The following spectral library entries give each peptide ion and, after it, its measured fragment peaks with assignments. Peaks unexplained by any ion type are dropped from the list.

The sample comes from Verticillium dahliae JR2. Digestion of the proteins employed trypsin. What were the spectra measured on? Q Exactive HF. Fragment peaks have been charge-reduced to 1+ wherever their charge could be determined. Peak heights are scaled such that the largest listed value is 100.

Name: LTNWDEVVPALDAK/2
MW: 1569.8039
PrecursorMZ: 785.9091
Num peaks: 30
129.102 5 y1-H2O
141.102 3 PA-CO internal
147.113 4 y1
159.092 13 immonium W
169.097 5 PA internal
187.144 5 a2
197.129 5 b2-H2O
215.140 5 b2
218.150 11 y2
273.135 14 NW-CO internal
282.182 3 PAL internal
301.129 10 NW internal
311.172 15 b3-H2O
316.149 2 y3-NH3
329.184 12 b3
333.175 16 y3
344.147 4 DEV internal
397.208 16 PALD internal
416.156 3 NWD internal
446.260 4 y4
468.244 10 PALDA internal
545.197 3 NWDE internal
596.340 3 y6-H2O
614.351 100 y6
713.419 30 y7
812.488 13 y8
941.521 12 y9
1056.561 36 y10
1242.628 11 y11
1356.678 4 y12
Confidence: 0.99

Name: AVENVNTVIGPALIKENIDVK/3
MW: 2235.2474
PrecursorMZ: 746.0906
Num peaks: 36
155.082 6 GP internal
169.097 8 PA internal
171.113 57 b2
173.130 5 TV-CO internal
185.129 8 AL internal
186.124 12 NV-CO internal
198.089 10 NT-H2O internal
201.124 9 TV internal
214.119 12 NV internal
216.099 37 NT internal
226.082 24 EN-H2O internal
226.118 6 GPA internal
229.117 8 VE internal
244.093 30 EN internal
246.181 56 y2
297.156 32 VNT-H2O internal
300.156 11 b3
315.168 34 VNT internal
325.150 12 VEN-H2O internal
343.162 25 VEN internal
361.208 7 y3
386.205 6 a4
397.169 9 b4-NH3
414.198 9 b4
485.269 8 a5
513.268 23 b5
648.879 11 y12++
717.382 5 y6
728.361 5 b7
845.466 22 y7
853.990 6 y16-NH3++
862.505 12 y16++
958.553 11 y8
1239.729 52 y11
1296.754 100 y12
1409.835 89 y13
Confidence: 0.99